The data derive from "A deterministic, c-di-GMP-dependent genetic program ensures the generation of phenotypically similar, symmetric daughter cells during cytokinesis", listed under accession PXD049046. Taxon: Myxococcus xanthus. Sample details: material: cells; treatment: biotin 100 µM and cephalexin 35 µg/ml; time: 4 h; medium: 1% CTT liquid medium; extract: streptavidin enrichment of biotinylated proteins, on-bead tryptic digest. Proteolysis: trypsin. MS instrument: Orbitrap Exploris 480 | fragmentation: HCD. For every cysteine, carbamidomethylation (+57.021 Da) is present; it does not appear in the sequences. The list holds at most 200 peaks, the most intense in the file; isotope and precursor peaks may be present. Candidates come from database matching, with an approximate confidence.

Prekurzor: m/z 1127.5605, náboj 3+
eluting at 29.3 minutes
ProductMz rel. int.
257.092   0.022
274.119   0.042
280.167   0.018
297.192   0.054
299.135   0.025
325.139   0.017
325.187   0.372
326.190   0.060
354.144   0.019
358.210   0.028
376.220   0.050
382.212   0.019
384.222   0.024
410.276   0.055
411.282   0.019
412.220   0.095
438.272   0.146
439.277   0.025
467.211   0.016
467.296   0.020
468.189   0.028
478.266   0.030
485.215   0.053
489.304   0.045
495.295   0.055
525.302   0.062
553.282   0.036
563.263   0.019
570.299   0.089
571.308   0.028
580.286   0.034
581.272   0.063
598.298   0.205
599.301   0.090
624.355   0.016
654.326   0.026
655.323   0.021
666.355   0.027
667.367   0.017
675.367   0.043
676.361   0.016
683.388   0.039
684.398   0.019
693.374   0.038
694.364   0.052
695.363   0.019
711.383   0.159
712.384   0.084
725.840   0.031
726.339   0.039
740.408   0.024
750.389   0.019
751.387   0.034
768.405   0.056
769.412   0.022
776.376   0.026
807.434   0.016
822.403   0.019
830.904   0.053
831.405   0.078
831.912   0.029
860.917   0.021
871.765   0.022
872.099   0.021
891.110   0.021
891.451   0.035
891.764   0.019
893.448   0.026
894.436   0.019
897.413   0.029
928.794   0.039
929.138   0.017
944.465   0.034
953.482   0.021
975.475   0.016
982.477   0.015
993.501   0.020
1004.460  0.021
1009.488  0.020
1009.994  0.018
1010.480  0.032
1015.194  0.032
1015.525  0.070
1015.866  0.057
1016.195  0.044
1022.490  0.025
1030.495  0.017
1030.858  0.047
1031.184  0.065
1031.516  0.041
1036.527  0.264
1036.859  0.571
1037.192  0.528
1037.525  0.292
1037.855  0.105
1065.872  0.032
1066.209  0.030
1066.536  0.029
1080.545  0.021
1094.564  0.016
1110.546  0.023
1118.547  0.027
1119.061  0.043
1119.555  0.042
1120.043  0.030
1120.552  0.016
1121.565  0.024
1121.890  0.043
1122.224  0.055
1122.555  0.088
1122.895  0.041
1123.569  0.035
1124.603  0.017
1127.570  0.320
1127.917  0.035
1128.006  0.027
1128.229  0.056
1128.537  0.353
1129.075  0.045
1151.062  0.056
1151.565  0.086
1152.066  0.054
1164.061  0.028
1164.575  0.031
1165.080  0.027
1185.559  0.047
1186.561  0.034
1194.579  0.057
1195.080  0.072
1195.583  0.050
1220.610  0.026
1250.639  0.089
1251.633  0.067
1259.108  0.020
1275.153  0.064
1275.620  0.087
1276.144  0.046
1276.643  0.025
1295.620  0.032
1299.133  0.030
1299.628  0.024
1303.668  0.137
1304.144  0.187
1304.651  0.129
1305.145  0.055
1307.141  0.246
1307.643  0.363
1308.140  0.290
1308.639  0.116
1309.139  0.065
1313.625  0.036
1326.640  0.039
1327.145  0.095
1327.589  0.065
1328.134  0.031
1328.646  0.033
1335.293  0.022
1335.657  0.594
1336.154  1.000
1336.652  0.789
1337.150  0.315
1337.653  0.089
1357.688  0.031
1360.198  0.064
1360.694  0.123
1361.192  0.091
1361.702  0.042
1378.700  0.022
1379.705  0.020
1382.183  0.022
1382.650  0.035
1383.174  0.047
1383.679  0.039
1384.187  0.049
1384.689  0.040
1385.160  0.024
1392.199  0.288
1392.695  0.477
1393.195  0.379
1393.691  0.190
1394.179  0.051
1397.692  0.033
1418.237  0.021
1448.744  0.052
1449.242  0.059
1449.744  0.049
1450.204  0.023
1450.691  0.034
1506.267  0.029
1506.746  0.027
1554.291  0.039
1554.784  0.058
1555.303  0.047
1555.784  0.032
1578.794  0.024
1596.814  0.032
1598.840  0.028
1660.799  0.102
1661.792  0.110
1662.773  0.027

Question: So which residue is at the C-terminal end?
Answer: Lysine, K.

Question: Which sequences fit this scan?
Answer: WSPNIIGPQSGGAVENLPLHQYEAM[Oxidation]GEIQTK
Match confidence: 99%

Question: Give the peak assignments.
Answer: 274.119 is b2 | 299.135 is int(SPN) | 325.187 is int(PNI) | 326.190 is int(PNI) isotope | 358.210 is y3-H2O | 376.220 is y3 | 412.220 is int(SPNI) | 438.272 is int(PNII) | 439.277 is int(PNII) isotope | 467.211 is b4-H2O | 468.189 is b4-NH3 | 485.215 is b4 | 489.304 is y4 | 495.295 is int(PNIIG) | 580.286 is b5-H2O | 581.272 is b5-NH3 | 598.298 is b5 | 599.301 is b5 isotope | 675.367 is y6 | 683.388 is a6 | 693.374 is b6-H2O | 694.364 is b6-NH3 | 695.363 is b6-NH3 isotope | 711.383 is b6 | 712.384 is b6 isotope | 725.840 is y12^2 | 726.339 is y12^2 isotope | 740.408 is a7 | 750.389 is b7-H2O | 751.387 is b7-NH3 | 768.405 is b7 | 769.412 is b7 isotope | 822.403 is y7 | 830.904 is y14^2 | 831.405 is y14^2 isotope | 831.912 is y14^2 2nd isotope | 893.448 is y8 | 944.465 is y16^2 | 993.501 is b9 | 1004.460 is y9-H2O | 1022.490 is y9 | 1036.527 is y29^3 | 1036.859 is y29^3 isotope | 1037.192 is y29^3 2nd isotope | 1037.525 is y29^3 3rd isotope | 1080.545 is b10 | 1119.061 is y21-CH4SO^2 | 1119.555 is y21-CH4SO^2 isotope | 1121.565 is precursor-H2O^3 | 1121.890 is precursor-H2O^3 isotope | 1122.224 is precursor-H2O^3 2nd isotope | 1122.555 is precursor-H2O^3 3rd isotope | 1151.062 is y21^2 | 1151.565 is y21^2 isotope | 1152.066 is y21^2 2nd isotope | 1185.559 is y10 | 1186.561 is y10 isotope | 1194.579 is b12 | 1195.583 is b12 isotope | 1295.620 is y11-H2O | 1307.141 is y24^2 | 1307.643 is y24^2 isotope | 1308.140 is y24^2 2nd isotope | 1308.639 is y24^2 3rd isotope | 1313.625 is y11 | 1326.640 is y25-H2O^2 | 1327.145 is y25-NH3^2 | 1335.657 is y25^2 | 1336.154 is y25^2 isotope | 1336.652 is y25^2 2nd isotope | 1337.150 is y25^2 3rd isotope | 1360.198 is y26-CH4SO^2 | 1360.694 is y26-CH4SO^2 isotope | 1361.192 is y26-CH4SO^2 2nd isotope | 1361.702 is y26-CH4SO^2 3rd isotope | 1382.183 is b26^2 | 1383.174 is y26-H2O^2 | 1383.679 is y26-H2O^2 isotope | 1384.187 is y26-H2O^2 2nd isotope | 1384.689 is y26-H2O^2 3rd isotope | 1392.199 is y26^2 | 1392.695 is y26^2 isotope | 1393.195 is y26^2 2nd isotope | 1393.691 is y26^2 3rd isotope | 1448.744 is y27^2 | 1449.242 is y27^2 isotope | 1449.744 is y27^2 2nd isotope | 1554.291 is y29^2 | 1554.784 is y29^2 isotope | 1596.814 is y14-CH4SO | 1660.799 is y14 | 1661.792 is y14 isotope